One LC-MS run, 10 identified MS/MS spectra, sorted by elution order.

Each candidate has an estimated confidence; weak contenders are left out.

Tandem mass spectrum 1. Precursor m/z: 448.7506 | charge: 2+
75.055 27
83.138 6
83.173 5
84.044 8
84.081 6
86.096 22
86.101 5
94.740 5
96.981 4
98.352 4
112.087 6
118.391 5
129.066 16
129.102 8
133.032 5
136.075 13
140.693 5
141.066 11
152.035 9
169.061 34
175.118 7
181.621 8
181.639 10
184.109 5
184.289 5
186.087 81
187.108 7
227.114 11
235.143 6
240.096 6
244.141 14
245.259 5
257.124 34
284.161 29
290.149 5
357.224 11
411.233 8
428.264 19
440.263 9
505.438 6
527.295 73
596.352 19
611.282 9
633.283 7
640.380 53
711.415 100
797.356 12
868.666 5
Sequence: GQAISRPPA
Estimated confidence: high
Other candidates: n/a
Fragment matches:
84.044	Imm-Q-NH3
86.096	Imm-L/I
112.087	Imm-R-NH3
169.061	b2-NH3+
186.087	b2+
187.108	y2+
240.096	b3-NH3+
244.141	int SR
257.124	b3+
284.161	y3+
357.224	int ISR
411.233	y8-H2O++
428.264	int AISR
440.263	y4+
527.295	y5+
640.380	y6+
711.415	y7+

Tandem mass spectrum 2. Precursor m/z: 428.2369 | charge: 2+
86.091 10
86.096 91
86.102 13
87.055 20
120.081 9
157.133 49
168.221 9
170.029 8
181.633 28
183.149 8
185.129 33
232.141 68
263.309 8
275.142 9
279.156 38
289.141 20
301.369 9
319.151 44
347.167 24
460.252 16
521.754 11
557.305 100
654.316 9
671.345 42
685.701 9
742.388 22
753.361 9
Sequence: LANPIDGR
Estimated confidence: high
Other candidates: n/a
Fragment matches:
86.096	Imm-L/I
87.055	Imm-N
157.133	a2+
185.129	b2+
232.141	y2+
279.156	y5++
347.167	y3+
460.252	y4+
557.305	y5+
654.316	y6-NH3+
671.345	y6+
742.388	y7+

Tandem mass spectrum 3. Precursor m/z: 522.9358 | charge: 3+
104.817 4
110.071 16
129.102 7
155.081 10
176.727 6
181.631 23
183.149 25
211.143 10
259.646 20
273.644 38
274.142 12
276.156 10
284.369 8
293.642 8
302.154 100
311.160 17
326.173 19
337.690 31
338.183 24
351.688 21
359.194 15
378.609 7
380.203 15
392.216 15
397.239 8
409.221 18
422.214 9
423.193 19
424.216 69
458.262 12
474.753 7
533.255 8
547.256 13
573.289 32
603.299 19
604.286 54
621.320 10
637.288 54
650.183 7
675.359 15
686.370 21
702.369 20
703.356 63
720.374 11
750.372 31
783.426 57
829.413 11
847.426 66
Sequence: QAINHGVPLDVM[+15.9949]EK
Estimated confidence: fairly high
Other candidates: n/a
Fragment matches:
110.071	Imm-H
129.102	y1-H2O+
183.149	int PL-CO
211.143	int PL
273.644	b5-H2O++
276.156	y2+
302.154	b6-H2O++
311.160	b6++
326.173	int PLD
351.688	b7-H2O++
359.194	y3-CH4SO+
392.216	y7-CH4SO++
409.221	b8++
422.214	int INHG
423.193	y3+
424.216	y7++
458.262	y4-CH4SO+
573.289	y5-CH4SO+
603.299	b6-H2O+
604.286	b6-NH3+
637.288	y5+
686.370	y6-CH4SO+
702.369	b7-H2O+
703.356	b7-NH3+
720.374	b7+
750.372	y6+
783.426	y7-CH4SO+
829.413	y7-H2O+
847.426	y7+

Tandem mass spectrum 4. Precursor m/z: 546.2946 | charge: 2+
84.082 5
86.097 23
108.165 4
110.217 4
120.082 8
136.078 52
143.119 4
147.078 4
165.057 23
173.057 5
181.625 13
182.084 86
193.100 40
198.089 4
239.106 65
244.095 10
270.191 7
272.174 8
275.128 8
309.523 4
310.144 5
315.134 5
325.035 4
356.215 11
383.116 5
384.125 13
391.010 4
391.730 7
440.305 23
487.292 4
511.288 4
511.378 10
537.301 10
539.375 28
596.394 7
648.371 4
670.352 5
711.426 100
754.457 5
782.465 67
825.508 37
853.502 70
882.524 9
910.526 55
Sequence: RVALVGDAAGY
Estimated confidence: high
Other candidates: n/a
Fragment matches:
86.097	Imm-L/I
136.078	Imm-Y
173.057	int GD
182.084	y1+
239.106	y2+
244.095	int GDA
270.191	b5++
310.144	y3+
315.134	int GDAA
356.215	b7++
440.305	b4+
511.378	a5+
537.301	parent-H2O++
539.375	b5+
596.394	b6+
711.426	b7+
782.465	b8+
825.508	a9+
853.502	b9+
882.524	a10+
910.526	b10+

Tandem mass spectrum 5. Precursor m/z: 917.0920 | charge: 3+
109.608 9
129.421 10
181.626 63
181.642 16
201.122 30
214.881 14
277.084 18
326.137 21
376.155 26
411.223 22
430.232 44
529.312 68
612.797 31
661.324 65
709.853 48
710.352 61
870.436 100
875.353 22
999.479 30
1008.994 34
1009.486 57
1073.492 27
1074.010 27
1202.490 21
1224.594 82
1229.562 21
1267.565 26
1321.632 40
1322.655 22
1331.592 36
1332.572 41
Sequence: EVDIM[+15.9949]EPSREEPPPQEPEDVGPTR
Estimated confidence: fairly high
Other candidates: n/a
Fragment matches:
201.122	a2+
277.084	int M[+15.9949]E
326.137	b3-H2O+
376.155	int DIM[+15.9949]
529.312	y5+
612.797	y11++
661.324	y12++
709.853	y13++
710.352	y13++ isotope
870.436	y8+
999.479	y9+
1008.994	y18++
1073.492	b9+
1224.594	y11+
1321.632	y12+
1331.592	b11+

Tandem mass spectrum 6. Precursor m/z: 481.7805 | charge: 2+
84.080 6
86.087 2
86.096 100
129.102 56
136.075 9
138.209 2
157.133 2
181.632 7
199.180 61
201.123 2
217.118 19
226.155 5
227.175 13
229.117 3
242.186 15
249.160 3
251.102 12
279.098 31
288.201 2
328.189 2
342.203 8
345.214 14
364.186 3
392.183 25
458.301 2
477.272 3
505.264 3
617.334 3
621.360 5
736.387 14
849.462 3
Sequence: LLDYIKPT
Estimated confidence: high
Other candidates: n/a
Fragment matches:
84.080	Imm-K-NH3
86.096	Imm-L/I
136.075	Imm-Y
199.180	a2+
201.123	int LD-CO
217.118	y2+
226.155	int KP
227.175	b2+
229.117	int LD
242.186	int IK
251.102	int DY-CO
279.098	int DY
328.189	y3-NH3+
342.203	b3+
345.214	y3+
392.183	int LDY
458.301	y4+
477.272	a4+
505.264	b4+
621.360	y5+
736.387	y6+
849.462	y7+

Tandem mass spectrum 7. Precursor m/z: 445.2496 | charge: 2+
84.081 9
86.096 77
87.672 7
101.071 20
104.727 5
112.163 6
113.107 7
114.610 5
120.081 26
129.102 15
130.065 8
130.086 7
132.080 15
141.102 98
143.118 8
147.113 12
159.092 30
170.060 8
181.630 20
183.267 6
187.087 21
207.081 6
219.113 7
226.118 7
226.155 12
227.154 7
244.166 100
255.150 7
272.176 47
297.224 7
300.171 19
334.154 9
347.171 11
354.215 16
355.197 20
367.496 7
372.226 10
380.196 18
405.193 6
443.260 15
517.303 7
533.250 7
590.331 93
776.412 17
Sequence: LWFAQPK
Estimated confidence: high
Other candidates: n/a
Fragment matches:
84.081	Imm-K-NH3
86.096	Imm-L/I
101.071	Imm-Q
120.081	Imm-F
129.102	y1-H2O+
130.086	y1-NH3+
147.113	y1+
159.092	Imm-W
219.113	int FA
226.118	int QP
226.155	y2-H2O+
244.166	y2+
272.176	a2+
300.171	b2+
334.154	int WF
347.171	int FAQ
354.215	y3-H2O+
355.197	y3-NH3+
372.226	y3+
380.196	y6-NH3++
405.193	int WFA
443.260	y4+
533.250	int WFAQ
590.331	y5+
776.412	y6+

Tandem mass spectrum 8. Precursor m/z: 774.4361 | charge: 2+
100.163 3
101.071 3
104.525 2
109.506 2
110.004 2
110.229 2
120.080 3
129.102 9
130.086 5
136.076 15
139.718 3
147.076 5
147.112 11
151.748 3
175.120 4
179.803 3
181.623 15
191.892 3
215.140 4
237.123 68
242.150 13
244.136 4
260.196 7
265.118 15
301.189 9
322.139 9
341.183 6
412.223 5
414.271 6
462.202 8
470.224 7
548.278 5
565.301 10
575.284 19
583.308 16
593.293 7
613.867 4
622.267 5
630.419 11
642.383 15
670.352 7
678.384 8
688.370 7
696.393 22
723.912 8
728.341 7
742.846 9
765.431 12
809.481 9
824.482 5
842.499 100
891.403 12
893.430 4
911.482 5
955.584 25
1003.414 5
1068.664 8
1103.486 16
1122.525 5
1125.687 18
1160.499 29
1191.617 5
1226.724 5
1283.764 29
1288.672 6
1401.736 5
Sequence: TYGTGLIPDKEILK
Estimated confidence: high
Other candidates: n/a
Fragment matches:
129.102	y1-H2O+
130.086	y1-NH3+
136.076	Imm-Y
147.112	y1+
237.123	a2+
260.196	y2+
265.118	b2+
322.139	b3+
341.183	int PDK
462.202	b5-H2O+
470.224	int PDKE
575.284	b6-H2O+
583.308	int PDKEI
593.293	b6+
613.867	y11++
630.419	y5+
642.383	y12++
688.370	b7-H2O+
696.393	int PDKEIL
723.912	y13++
765.431	parent-H2O++
824.482	y7-H2O+
842.499	y7+
955.584	y8+
1068.664	y9+
1125.687	y10+
1226.724	y11+
1283.764	y12+
1288.672	b12+
1401.736	b13+

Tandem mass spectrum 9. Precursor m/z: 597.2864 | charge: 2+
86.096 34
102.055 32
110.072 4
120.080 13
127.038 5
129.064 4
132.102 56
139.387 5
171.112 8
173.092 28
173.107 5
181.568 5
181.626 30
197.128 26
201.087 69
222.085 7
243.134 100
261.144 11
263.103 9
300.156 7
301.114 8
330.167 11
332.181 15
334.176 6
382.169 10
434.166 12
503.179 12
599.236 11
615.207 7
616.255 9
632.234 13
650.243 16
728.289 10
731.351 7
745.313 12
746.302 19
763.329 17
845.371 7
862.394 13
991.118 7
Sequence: FDGNSELVAEL
Estimated confidence: high
Other candidates: n/a
Fragment matches:
86.096	Imm-L/I
102.055	Imm-E
120.080	Imm-F
132.102	y1+
171.112	int VA
173.092	int AE-CO
201.087	int AE
243.134	y2-H2O+
261.144	y2+
263.103	b2+
300.156	int VAE
330.167	int SEL
332.181	y3+
434.166	b4+
632.234	b6-H2O+
650.243	b6+
745.313	b7-H2O+
746.302	b7-NH3+
763.329	b7+
845.371	b8-NH3+
862.394	b8+

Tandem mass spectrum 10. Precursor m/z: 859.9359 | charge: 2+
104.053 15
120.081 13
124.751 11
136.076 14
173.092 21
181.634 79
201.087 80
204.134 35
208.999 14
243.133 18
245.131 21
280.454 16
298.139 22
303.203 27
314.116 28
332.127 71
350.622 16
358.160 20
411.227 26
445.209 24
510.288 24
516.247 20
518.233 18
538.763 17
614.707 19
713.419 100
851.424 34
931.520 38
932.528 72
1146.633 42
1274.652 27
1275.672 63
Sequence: EAMLEDVAFPAEIVGK
Estimated confidence: fairly high
Other candidates: n/a
Fragment matches:
104.053	Imm-M
120.081	Imm-F
173.092	a2+
201.087	b2+
204.134	y2+
243.133	int LE
245.131	int ML
298.139	int PAE
303.203	y3+
314.116	b3-H2O+
332.127	b3+
358.160	int LED
445.209	b4+
510.288	int PAEIV
713.419	y7+
851.424	parent-NH3++
931.520	y9+
1274.652	y12+

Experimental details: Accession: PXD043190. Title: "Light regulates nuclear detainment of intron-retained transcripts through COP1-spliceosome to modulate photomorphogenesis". This one is from Arabidopsis thaliana. The study asks how light and the E3 ligase COP1 control intron retention and nuclear detainment of intron-retained transcripts through the spliceosome during Arabidopsis seedling photomorphogenesis. For this proteomics part, tagged dominant cop1-6 suppressor proteins (DCS1–DCS6) were immunoprecipitated from overexpression lines, and co-purified proteins were identified to define the DCS interactomes and their links to the spliceosome. Immunoprecipitation of tagged DCS proteins, on-bead Lys-C/trypsin digestion, StageTip cleanup; Easy-nLC 1200 with a 35 cm C18 column, 75 min gradient; Orbitrap Eclipse DDA with HCD fragmentation and ion-trap MS2. The proteins were cleaved with trypsin. Ion dissociation was performed by HCD.